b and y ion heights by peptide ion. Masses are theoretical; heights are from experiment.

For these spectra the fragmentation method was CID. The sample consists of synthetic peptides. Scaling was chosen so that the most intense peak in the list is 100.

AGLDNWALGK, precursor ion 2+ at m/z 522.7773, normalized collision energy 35
    [147.113,1] [y1]
    [204.134,51] [y2]
    [242.150,14] [b3]
    [317.218,41] [y3]
    [344.692,1] [y6++]
    [357.177,24] [b4]
    [388.255,35] [y4]
    [402.206,2] [y7++]
    [458.748,100] [y8++]
    [471.220,9] [b5]
    [487.259,30] [y9++]
    [574.335,27] [y5]
    [657.299,7] [b6]
    [688.378,52] [y6]
    [728.336,13] [b7]
    [803.405,94] [y7]
    [841.420,43] [b8]
    [898.442,9] [b9]
    [916.489,12] [y8]
    [973.510,6] [y9]

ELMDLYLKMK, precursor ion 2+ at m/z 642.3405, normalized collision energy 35
    [243.134,26] [b2]
    [278.153,30] [y2]
    [374.174,6] [b3]
    [398.243,9] [y6++]
    [406.248,33] [y3]
    [455.757,8] [y7++]
    [489.201,17] [b4]
    [503.768,5] [b8++]
    [519.332,53] [y4]
    [521.277,100] [y8++]
    [569.288,4] [b9++]
    [577.819,53] [y9++]
    [602.285,15] [b5]
    [682.396,96] [y5]
    [765.349,20] [b6]
    [795.480,93] [y6]
    [878.433,18] [b7]
    [910.507,90] [y7]
    [1006.528,6] [b8]
    [1041.547,93] [y8]
    [1137.568,27] [b9]
    [1154.631,3] [y9]

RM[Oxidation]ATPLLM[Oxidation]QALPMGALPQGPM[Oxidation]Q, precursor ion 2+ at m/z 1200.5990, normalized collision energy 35
    [375.181,1] [b3]
    [391.165,2] [y3]
    [448.186,7] [y4]
    [476.229,4] [b4]
    [576.245,2] [y5]
    [673.297,71] [y6]
    [678.362,3] [b12++]
    [686.365,2] [b6]
    [772.393,1] [b14++]
    [786.381,13] [y7]
    [799.449,5] [b7]
    [857.419,2] [y8]
    [864.454,1] [b16++]
    [914.440,5] [y9]
    [946.485,3] [b8]
    [977.010,2] [b18++]
    [1005.520,2] [b19++]
    [1045.480,2] [y10]
    [1074.543,5] [b9]
    [1127.564,15] [b21++]
    [1142.533,100] [y11]
    [1145.581,14] [b10]
    [1255.617,10] [y12]
    [1258.665,87] [b11]
    [1326.654,5] [y13]
    [1454.713,3] [y14]
    [1486.758,8] [b13]
    [1543.779,2] [b14]
    [1601.748,3] [y15]
    [1614.816,11] [b15]
    [1714.833,3] [y16]
    [1727.901,82] [b16]
    [1824.953,1] [b17]
    [1827.917,1] [y17]
    [1924.969,7] [y18]
    [1953.012,8] [b18]

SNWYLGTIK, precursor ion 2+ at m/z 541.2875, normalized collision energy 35
    [202.082,26] [b2]
    [260.197,4] [y2]
    [266.179,1] [y5++]
    [361.245,6] [y3]
    [388.162,26] [b3]
    [418.266,36] [y4]
    [440.750,24] [y7++]
    [497.771,3] [y8++]
    [531.350,41] [y5]
    [551.225,5] [b4]
    [664.309,11] [b5]
    [694.413,65] [y6]
    [721.330,3] [b6]
    [822.378,2] [b7]
    [880.493,100] [y7]
    [935.462,3] [b8]
    [994.536,1] [y8]

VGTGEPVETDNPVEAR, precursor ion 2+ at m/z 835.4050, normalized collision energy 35
    [246.156,2] [y2]
    [258.145,1] [b3]
    [315.166,1] [b4]
    [375.199,3] [y3]
    [444.209,10] [b5]
    [451.222,1] [y8++]
    [474.267,1] [y4]
    [515.744,1] [y9++]
    [541.262,1] [b6]
    [565.278,1] [y10++]
    [571.320,14] [y5]
    [613.804,15] [y11++]
    [640.330,7] [b7]
    [678.326,2] [y12++]
    [685.363,15] [y6]
    [706.836,4] [y13++]
    [757.360,7] [y14++]
    [769.373,7] [b8]
    [785.871,5] [y15++]
    [800.390,9] [y7]
    [870.420,1] [b9]
    [901.437,22] [y8]
    [985.447,6] [b10]
    [1030.480,26] [y9]
    [1099.490,4] [b11]
    [1129.548,4] [y10]
    [1196.543,1] [b12]
    [1226.601,100] [y11]
    [1295.611,2] [b13]
    [1355.644,2] [y12]
    [1412.665,1] [y13]
    [1424.654,3] [b14]
    [1495.691,1] [b15]
    [1513.713,1] [y14]
    [1570.734,1] [y15]

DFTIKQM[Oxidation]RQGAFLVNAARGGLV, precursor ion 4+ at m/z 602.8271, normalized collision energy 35
    [231.170,1] [y2]
    [251.161,1] [y5++]
    [263.103,1] [b2]
    [286.679,1] [y6++]
    [288.192,1] [y3]
    [303.168,1] [b5++]
    [322.198,1] [y7++]
    [345.213,2] [y4]
    [346.180,1] [b8+++]
    [364.150,1] [b3]
    [367.198,1] [b6++]
    [379.219,14] [y8++]
    [428.754,3] [y9++]
    [431.552,1] [b11+++]
    [477.234,1] [b4]
    [480.575,1] [b12+++]
    [485.296,2] [y10++]
    [501.314,6] [y5]
    [510.295,2] [y15+++]
    [518.270,9] [b13+++]
    [518.766,9] [b8++]
    [551.292,16] [b14+++]
    [558.830,2] [y11++]
    [559.307,2] [y16+++]
    [572.352,23] [y6]
    [582.795,4] [b9++]
    [589.307,10] [b15+++]
    [594.348,10] [y12++]
    [605.329,1] [b5]
    [611.306,1] [b10++]
    [622.859,1] [y13++]
    [643.389,11] [y7]
    [644.691,3] [y18+++]
    [646.824,2] [b11++]
    [686.888,1] [y14++]
    [688.698,5] [b18+++]
    [707.706,2] [b19+++]
    [720.359,12] [b12++]
    [726.713,18] [b20+++]
    [757.432,20] [y8]
    [764.939,100] [y15++]
    [765.091,100] [y21+++]
    [776.901,52] [b13++]
    [826.435,38] [b14++]
    [838.457,1] [y16++]
    [856.500,1] [y9]
    [880.423,1] [b7]
    [883.456,13] [b15++]
    [902.486,1] [y17++]
    [918.975,1] [b16++]
    [954.493,1] [b17++]
    [966.533,1] [y18++]
    [969.584,1] [y10]
    [1032.544,1] [b18++]
    [1036.524,1] [b8]
    [1073.599,1] [y20++]
    [1089.565,1] [b20++]
    [1116.652,1] [y11]
    [1221.604,1] [b10]

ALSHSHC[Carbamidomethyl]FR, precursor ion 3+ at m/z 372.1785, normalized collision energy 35
    [175.119,2] [y1]
    [185.128,21] [b2]
    [205.113,1] [b4++]
    [241.613,1] [y3++]
    [248.629,1] [b5++]
    [272.160,2] [b3]
    [317.159,3] [b6++]
    [322.187,1] [y2]
    [397.174,1] [b7++]
    [409.219,1] [b4]
    [422.188,17] [y6++]
    [465.704,100] [y7++]
    [470.708,3] [b8++]
    [482.218,2] [y3]
    [496.251,1] [b5]
    [522.246,6] [y8++]
    [619.277,1] [y4]
    [633.310,1] [b6]
    [706.309,1] [y5]
    [793.341,1] [b7]